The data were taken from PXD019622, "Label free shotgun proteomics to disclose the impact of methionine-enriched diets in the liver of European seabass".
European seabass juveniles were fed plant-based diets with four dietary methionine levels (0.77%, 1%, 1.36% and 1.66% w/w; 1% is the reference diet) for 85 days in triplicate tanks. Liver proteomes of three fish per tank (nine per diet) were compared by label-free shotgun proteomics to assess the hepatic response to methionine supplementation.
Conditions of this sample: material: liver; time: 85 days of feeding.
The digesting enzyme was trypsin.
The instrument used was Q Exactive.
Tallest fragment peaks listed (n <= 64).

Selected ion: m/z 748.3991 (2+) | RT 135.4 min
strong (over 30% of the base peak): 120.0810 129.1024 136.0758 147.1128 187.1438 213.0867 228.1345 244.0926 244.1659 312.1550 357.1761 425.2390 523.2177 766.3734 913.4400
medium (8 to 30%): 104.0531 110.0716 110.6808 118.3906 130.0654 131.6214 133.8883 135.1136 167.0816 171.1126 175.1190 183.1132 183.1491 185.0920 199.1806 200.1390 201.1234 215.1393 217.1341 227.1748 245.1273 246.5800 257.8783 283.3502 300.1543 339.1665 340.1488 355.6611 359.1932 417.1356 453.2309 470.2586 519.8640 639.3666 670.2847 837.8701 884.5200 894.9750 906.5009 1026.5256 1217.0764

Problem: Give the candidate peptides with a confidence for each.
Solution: LNEILFPFYDPK - almost certain

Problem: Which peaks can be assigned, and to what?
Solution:
147.1128	y(1)
244.1659	y(2)
359.1932	y(3)
766.3734	y(6)
913.4400	y(7)
1026.5256	y(8)
228.1345	b(2)
357.1761	b(3)
470.2586	b(4)
129.1024	y(1)-H2O
339.1665	b(3)-H2O
340.1488	b(3)-NH3
453.2309	b(4)-NH3
200.1390	a(2)
523.2177	PFYD internal
120.0810	Imm-F
136.0758	Imm-Y

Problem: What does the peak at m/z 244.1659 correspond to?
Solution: m/z 244.1659 is y(2): the last 2 residues (PK), charge 1+.

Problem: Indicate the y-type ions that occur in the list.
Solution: y1, y2, y3, y6, y7 and y8.